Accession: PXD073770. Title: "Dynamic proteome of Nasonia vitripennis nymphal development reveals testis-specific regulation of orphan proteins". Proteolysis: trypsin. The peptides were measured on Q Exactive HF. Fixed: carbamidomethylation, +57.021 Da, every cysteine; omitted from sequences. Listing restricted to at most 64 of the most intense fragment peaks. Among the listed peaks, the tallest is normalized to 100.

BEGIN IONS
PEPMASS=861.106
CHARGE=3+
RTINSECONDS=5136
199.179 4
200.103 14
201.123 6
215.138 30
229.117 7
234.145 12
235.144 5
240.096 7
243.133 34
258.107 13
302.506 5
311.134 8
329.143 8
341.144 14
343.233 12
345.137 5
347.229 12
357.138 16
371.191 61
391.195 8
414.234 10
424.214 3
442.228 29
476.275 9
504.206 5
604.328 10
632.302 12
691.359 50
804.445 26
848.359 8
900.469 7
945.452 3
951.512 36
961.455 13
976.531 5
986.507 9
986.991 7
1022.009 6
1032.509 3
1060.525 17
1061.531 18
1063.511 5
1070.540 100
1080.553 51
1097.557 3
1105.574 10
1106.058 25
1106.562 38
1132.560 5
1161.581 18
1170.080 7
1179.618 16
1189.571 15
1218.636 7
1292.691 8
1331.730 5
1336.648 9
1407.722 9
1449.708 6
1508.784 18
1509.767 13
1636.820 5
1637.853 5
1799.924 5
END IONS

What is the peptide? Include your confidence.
{"IEQAPAGDYKTDLVEFISQELSK": 0.99}

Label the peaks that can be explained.
200.103 int(QA)
201.123 int(IS)
215.138 a2
229.117 int(DL)
234.145 y2
240.096 int(EQ-H2O)
243.133 b2
258.107 int(EQ)
311.134 int(EQA-H2O)
329.143 int(EQA)
341.144 int(PAGD)
345.137 int(SQE)
347.229 y3
371.191 b3
414.234 a4
424.214 b4-H2O
442.228 b4
476.275 y4
504.206 int(PAGDY)
604.328 y5
632.302 int(PAGDYK)
691.359 y6
804.445 y7
900.469 y15^2
951.512 y8
986.507 y17^2
1022.009 y18^2
1061.531 y19-H2O^2
1063.511 y9-NH3
1070.540 y19^2
1080.553 y9
1097.557 y20-NH3^2
1106.058 y20^2
1106.562 y20^2 13C
1161.581 y21-NH3^2
1170.080 y21^2
1179.618 y10
1292.691 y11
1407.722 y12
1508.784 y13
1799.924 y15
Further peaks fit a co-eluting peptide: YVQLLEEYLDIPVK (2+, m/z 861.47): y3 343.233, b3 391.195, y8 976.531, y9 1105.574